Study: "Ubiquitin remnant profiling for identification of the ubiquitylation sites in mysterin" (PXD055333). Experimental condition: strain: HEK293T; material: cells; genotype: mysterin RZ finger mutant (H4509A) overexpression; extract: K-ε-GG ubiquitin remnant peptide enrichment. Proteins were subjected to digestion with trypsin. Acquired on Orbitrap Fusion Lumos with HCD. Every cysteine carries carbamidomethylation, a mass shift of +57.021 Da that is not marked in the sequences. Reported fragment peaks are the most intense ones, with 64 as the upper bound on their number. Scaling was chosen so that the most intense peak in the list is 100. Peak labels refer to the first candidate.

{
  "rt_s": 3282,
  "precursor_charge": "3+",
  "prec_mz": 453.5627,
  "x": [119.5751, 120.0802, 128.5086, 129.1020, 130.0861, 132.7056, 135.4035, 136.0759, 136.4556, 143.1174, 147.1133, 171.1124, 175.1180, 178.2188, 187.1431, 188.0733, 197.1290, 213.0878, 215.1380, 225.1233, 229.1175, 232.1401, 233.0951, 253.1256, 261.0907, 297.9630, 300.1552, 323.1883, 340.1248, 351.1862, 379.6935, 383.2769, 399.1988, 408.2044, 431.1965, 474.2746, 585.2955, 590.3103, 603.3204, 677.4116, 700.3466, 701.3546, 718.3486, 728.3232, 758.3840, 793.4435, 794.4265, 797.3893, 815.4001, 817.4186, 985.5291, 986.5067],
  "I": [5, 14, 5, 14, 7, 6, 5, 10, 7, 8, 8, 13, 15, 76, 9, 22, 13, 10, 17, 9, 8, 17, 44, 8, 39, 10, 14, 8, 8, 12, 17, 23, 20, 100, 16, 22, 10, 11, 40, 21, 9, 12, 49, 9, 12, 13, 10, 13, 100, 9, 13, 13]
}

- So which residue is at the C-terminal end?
  Arginine [R].

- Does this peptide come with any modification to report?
  Yes, record a diglycine remnant of ubiquitin on K9.

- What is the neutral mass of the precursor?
  1357.666 Da, which is the difference m/z − 1.00728 multiplied by 3.

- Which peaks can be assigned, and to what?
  {"143.1174": "int(IG-CO)", "171.1124": "int(IG)", "175.1180": "y1", "213.0878": "int(PD)", "232.1401": "y2", "233.0951": "a2", "261.0907": "b2", "300.1552": "int(EIG)", "399.1988": "y6-H2O++", "408.2044": "y6++", "431.1965": "b4", "474.2746": "y3", "603.3204": "y4", "718.3486": "y5", "797.3893": "y6-H2O", "815.4001": "y6"}

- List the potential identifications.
  - MEIGLPDEK[+114.0429]GR (0.99)